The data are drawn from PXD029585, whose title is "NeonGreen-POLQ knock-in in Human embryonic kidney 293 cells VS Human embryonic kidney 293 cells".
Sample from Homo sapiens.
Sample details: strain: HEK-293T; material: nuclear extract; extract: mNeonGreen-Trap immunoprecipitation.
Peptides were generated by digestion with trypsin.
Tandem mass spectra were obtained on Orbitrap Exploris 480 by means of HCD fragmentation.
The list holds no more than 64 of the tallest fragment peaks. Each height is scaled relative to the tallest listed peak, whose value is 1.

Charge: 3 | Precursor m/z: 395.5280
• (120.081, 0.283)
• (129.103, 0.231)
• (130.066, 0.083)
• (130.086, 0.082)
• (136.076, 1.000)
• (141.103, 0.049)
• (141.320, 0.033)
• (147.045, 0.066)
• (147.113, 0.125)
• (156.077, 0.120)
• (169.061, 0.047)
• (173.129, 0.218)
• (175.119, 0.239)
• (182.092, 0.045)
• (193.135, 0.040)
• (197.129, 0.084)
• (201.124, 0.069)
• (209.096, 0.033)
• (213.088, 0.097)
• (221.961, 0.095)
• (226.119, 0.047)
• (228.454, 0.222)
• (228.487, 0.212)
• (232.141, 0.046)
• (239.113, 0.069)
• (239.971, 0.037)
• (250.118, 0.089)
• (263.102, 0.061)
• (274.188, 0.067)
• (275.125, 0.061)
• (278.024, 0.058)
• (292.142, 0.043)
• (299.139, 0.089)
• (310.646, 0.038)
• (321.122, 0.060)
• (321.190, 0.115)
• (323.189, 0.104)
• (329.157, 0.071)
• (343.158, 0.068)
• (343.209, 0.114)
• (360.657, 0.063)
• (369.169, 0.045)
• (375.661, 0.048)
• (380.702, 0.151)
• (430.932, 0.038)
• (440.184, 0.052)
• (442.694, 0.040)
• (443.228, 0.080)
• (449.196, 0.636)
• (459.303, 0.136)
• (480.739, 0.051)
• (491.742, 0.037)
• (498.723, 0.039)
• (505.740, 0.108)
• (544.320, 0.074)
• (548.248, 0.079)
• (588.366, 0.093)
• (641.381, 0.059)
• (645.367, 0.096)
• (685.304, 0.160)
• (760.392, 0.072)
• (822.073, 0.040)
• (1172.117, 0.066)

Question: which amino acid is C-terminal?
R, that is, arginine.

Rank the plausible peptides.
- NYFDGEGKVR - 0.99

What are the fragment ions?
y1: 175.119
y2: 274.188
y4: 459.303
y6: 645.367
y6++: 323.189
y7: 760.392
y7++: 380.702
b9++: 505.740
y3-NH3++: 193.135
a2: 250.118
imm. F: 120.081
imm. Y: 136.076

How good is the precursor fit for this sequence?
The deviation from the calculated m/z of 395.5280 is 0.0 ppm.

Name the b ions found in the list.
b9.